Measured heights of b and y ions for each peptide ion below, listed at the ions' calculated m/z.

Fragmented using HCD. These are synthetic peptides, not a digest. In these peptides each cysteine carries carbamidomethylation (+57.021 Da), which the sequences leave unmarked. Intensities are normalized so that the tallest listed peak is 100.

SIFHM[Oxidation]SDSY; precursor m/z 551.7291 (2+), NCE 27
182.081|100 "y1",
201.123|30 "b2",
269.113|48 "y2",
348.192|1 "b3",
384.140|1 "y3",
417.676|9 "b7^2+",
461.192|11 "b8^2+",
485.251|13 "b4",
618.208|5 "y5",
632.286|14 "b5",
719.318|10 "b6",
755.266|6 "y6",
834.345|56 "b7",
902.335|48 "y7",
921.377|60 "b8"

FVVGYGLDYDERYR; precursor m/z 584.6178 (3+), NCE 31
175.119|5 "y1",
247.144|31 "b2",
312.167|7 "y4^2+",
338.182|2 "y2",
346.213|1 "b3",
451.212|18 "y6^2+",
494.283|3 "y3",
508.725|2 "y7^2+",
565.267|2 "y8^2+",
593.778|14 "y9^2+",
623.319|6 "b6",
675.310|12 "y10^2+",
703.820|57 "y11^2+",
753.355|100 "y12^2+",
802.889|7 "y13^2+",
901.416|2 "y6"

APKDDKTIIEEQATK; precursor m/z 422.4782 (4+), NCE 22
147.113|17 "y1",
160.102|3 "y3^2+",
169.097|4 "b2",
224.132|6 "y4^2+",
248.160|28 "y2",
288.653|3 "y5^2+",
297.192|2 "b3",
319.198|96 "y3",
328.190|2 "b9^3+",
371.205|9 "b10^3+",
378.698|3 "b7^2+",
409.716|3 "y7^2+",
412.219|11 "b4",
414.219|9 "b11^3+",
435.240|100 "b8^2+",
447.256|40 "y4",
456.905|2 "b12^3+",
491.782|80 "b9^2+",
527.246|3 "b5",
539.289|8 "y14^3+",
556.303|67 "b10^2+",
576.299|35 "y5",
620.825|42 "b11^2+",
655.341|4 "b6",
684.854|9 "b12^2+",
705.341|19 "y6",
720.372|2 "b13^2+",
756.389|3 "b7",
869.473|4 "b8",
982.557|2 "b9"

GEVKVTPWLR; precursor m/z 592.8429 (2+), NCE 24
175.119|8 "y1",
187.071|15 "b2",
286.140|14 "b3",
414.235|10 "b4",
450.277|49 "y7^2+",
474.282|2 "y3",
499.811|100 "y8^2+",
513.303|33 "b5",
571.335|37 "y4",
614.351|17 "b6",
672.383|75 "y5",
771.451|91 "y6",
899.546|24 "y7",
998.615|5 "y8",
1010.567|4 "b9"

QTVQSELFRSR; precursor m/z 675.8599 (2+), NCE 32
175.119|100 "y1",
230.114|59 "b2",
262.151|29 "y2",
329.182|29 "b3",
339.706|18 "y5^2+",
418.252|12 "y3",
447.743|12 "y7^2+",
511.773|24 "y8^2+",
561.307|47 "y9^2+",
565.320|12 "y4",
611.831|47 "y10^2+",
678.405|35 "y5",
807.447|18 "y6",
894.479|41 "y7",
1022.538|29 "y8",
1121.606|24 "y9",
1176.601|18 "b10"

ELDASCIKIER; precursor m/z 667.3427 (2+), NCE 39
175.119|89 "y1",
243.134|13 "b2",
304.162|28 "y2",
358.161|12 "b3",
409.731|16 "y6^2+",
417.246|41 "y3",
429.198|3 "b4",
453.247|31 "y7^2+",
488.766|16 "y8^2+",
545.341|84 "y4",
546.279|11 "y9^2+",
602.821|4 "y10^2+",
658.425|55 "y5",
818.455|65 "y6",
905.487|100 "y7",
976.524|62 "y8",
1091.551|92 "y9"

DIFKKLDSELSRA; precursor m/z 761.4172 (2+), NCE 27
229.118|29 "b2",
376.187|15 "b3",
446.272|14 "y4",
504.282|7 "b4",
509.780|10 "y9^2+",
573.828|51 "y10^2+",
575.315|6 "y5",
632.377|37 "b5",
647.362|73 "y11^2+",
662.347|67 "y6",
703.904|41 "y12^2+",
716.893|29 "b12^2+",
745.461|22 "b6",
777.374|50 "y7",
860.488|36 "b7",
890.458|89 "y8",
1018.553|100 "y9",
1146.648|20 "y10"

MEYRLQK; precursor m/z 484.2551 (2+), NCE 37
147.113|25 "y1",
261.090|26 "b2",
275.171|5 "y2",
290.631|2 "b4^2+",
354.214|9 "y5^2+",
388.255|7 "y3",
418.735|5 "y6^2+",
424.154|2 "b3",
544.357|12 "y4",
580.255|30 "b4",
693.339|11 "b5",
707.420|100 "y5",
821.397|12 "b6",
836.462|85 "y6"

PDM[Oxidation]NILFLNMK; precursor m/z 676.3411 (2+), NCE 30
147.113|71 "y1",
213.087|100 "b2",
278.153|12 "y2",
360.122|15 "b3",
392.196|27 "y3",
474.165|11 "b4",
505.280|16 "y4",
587.249|14 "b5",
652.349|45 "y5",
765.433|75 "y6",
847.402|11 "b7",
878.517|27 "y7",
960.486|12 "b8",
992.560|35 "y8",
1074.529|10 "b9",
1139.595|36 "y9",
1254.622|47 "y10"

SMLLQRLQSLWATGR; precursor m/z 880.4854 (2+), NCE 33
175.119|57 "y1",
219.080|65 "b2",
232.140|16 "y2",
332.164|75 "b3",
333.188|23 "y3",
404.225|32 "y4",
445.248|16 "b4",
585.837|8 "b10^2+",
590.305|33 "y5",
594.336|12 "y10^2+",
658.365|9 "y11^2+",
678.876|8 "b11^2+",
703.389|15 "y6",
714.907|18 "y12^2+",
729.408|23 "b6",
771.449|10 "y13^2+",
790.421|36 "y7",
842.492|15 "b7",
918.479|45 "y8",
970.550|20 "b8",
1031.563|64 "y9",
1057.582|16 "b9",
1170.666|100 "b10",
1356.746|38 "b11",
1427.783|21 "b12",
1428.807|14 "y12",
1528.830|9 "b13",
1585.852|26 "b14"